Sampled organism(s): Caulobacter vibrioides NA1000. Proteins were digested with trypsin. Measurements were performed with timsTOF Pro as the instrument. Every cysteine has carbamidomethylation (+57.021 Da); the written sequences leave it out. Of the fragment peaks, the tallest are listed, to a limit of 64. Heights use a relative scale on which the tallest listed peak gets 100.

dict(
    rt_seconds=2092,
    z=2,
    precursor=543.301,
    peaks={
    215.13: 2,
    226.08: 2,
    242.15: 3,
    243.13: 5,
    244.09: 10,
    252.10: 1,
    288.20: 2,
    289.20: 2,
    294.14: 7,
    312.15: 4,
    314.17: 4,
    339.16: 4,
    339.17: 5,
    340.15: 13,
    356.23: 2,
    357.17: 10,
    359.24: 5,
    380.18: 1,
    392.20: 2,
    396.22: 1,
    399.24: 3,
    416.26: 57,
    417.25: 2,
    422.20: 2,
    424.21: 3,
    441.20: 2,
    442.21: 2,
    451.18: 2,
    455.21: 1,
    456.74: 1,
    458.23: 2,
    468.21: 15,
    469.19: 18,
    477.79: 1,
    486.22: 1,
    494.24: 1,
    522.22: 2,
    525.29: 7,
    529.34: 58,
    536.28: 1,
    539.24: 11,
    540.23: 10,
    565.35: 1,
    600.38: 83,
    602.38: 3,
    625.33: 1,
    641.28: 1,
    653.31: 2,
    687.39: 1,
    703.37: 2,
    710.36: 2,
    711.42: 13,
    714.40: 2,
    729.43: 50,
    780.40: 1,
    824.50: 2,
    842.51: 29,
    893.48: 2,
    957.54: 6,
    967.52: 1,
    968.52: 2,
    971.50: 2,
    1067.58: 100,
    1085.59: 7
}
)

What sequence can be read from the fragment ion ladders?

In neutral form, the 2+ precursor at m/z 543.301 has a mass of 1084.587 Da.

The y series is read from the C-terminus and starts from water plus a proton (19.018):
y2 288.20: +269.18 = possibly L/I + R
y3 359.24: +71.04 = A
y4 416.26: +57.02 = G
y5 529.34: +113.08 = L/I
y6 600.38: +71.04 = A
y7 729.43: +129.05 = E
y8 842.51: +113.08 = L/I
y9 957.54: +115.03 = D
Last y ion to MH+: 128.05 = Q

With a proton (1.007) as the starting point, the b ladder from the N-terminus reads:
b2 244.09: +243.08 = possibly D + Q, or E + N, or G + W
b3 357.17: +113.08 = L/I
b4 486.22: +129.05 = E

From these steps alone: QDLEALGA{269.18}. Leu and Ile weigh the same, so both are written L.

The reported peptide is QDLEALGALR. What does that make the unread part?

269.18: LR, 269.185 by calculation
The whole peptide comes to 1084.588 Da, against 1084.587 measured.

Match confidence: confident
Marked peaks:
600.38	y6
529.34	y5
416.26	y4
729.43	y7
842.51	y8
469.19	b4-NH3
468.21	b4-H2O
340.15	b3-NH3
711.42	y7-H2O
539.24	b5-H2O
540.23	b5-NH3
244.09	b2
357.17	b3
1085.59	parent
957.54	y9
339.17	b3-H2O
243.13	int(LE)
359.24	y3
399.24	y4-NH3
893.48	b9-H2O
288.20	y2
653.31	b6-NH3
226.08	b2-H2O
824.50	y8-H2O
486.22	b4
780.40	b8-H2O